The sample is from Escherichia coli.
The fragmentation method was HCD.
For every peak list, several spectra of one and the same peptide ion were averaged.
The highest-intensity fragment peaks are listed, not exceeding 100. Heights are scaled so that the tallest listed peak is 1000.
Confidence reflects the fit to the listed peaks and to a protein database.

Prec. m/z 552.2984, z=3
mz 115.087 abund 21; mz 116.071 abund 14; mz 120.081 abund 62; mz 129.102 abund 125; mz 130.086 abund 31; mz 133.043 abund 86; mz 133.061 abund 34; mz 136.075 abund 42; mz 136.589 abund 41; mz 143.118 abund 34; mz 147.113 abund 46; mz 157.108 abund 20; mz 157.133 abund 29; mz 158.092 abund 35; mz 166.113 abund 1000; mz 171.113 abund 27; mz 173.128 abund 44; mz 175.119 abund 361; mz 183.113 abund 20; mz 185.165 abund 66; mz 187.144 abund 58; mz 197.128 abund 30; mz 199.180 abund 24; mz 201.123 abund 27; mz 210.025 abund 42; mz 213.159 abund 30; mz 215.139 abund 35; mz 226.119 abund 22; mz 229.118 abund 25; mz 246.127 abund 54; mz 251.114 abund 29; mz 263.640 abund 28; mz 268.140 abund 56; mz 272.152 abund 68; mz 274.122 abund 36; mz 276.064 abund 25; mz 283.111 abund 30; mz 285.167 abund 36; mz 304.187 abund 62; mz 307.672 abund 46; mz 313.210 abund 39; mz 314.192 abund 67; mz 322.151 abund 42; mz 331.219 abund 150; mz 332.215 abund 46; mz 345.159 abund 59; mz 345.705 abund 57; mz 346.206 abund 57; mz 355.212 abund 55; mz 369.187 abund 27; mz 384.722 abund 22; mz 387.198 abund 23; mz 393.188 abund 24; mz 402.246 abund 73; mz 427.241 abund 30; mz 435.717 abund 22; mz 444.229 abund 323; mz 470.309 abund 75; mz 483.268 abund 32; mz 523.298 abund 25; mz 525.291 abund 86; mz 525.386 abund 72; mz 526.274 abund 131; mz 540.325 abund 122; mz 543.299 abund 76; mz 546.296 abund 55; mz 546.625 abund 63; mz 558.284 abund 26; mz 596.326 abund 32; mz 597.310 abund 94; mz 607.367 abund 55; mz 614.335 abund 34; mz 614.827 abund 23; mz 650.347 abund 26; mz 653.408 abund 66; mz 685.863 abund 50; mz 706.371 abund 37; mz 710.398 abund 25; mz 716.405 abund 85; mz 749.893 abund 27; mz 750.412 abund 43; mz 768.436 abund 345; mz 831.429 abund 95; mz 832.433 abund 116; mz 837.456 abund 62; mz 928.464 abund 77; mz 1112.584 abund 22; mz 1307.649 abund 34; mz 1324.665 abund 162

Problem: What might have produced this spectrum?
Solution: QRAALIDC(cam)LAPDRR, secure, 99%

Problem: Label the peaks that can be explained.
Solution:
175.12	y1
331.22	y2
166.11	y2^2
543.30	y4
272.15	y4^2
614.34	y5
307.67	y5^2
444.23	y7^2
558.28	y9^2
614.83	y10^2
650.35	y11^2
685.86	y12^2
285.17	b2
427.24	b4
540.33	b5
653.41	b6
768.44	b7
384.72	b7^2
928.46	b8
1112.58	b10
1324.67	b12
157.11	y1-H2O
158.09	y1-NH3
313.21	y2-H2O
314.19	y2-NH3
525.29	y4-H2O
526.27	y4-NH3
263.64	y4-NH3^2
596.33	y5-H2O
597.31	y5-NH3
710.40	y6-NH3
355.21	y6-H2O^2
435.72	y7-NH3^2
268.14	b2-NH3
523.30	b5-NH3
1307.65	b12-NH3
546.30	precursor-H2O^3
546.63	precursor-NH3^3
201.12	ID-CO internal
229.12	ID internal
246.13	C(cam)L-CO internal
274.12	C(cam)L internal
276.06	DC(cam) internal
345.16	C(cam)LA internal
369.19	PDR internal
133.04	Imm-C(cam)

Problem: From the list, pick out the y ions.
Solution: y1, y2, y4, y5, y7, y9, y10, y11 and y12.

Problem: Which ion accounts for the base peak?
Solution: Peak at m/z 166.113, assigned y2^2: the last 2 residues (RR), charge 2+.

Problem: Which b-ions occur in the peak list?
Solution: b2, b4, b5, b6, b7, b8, b10 and b12.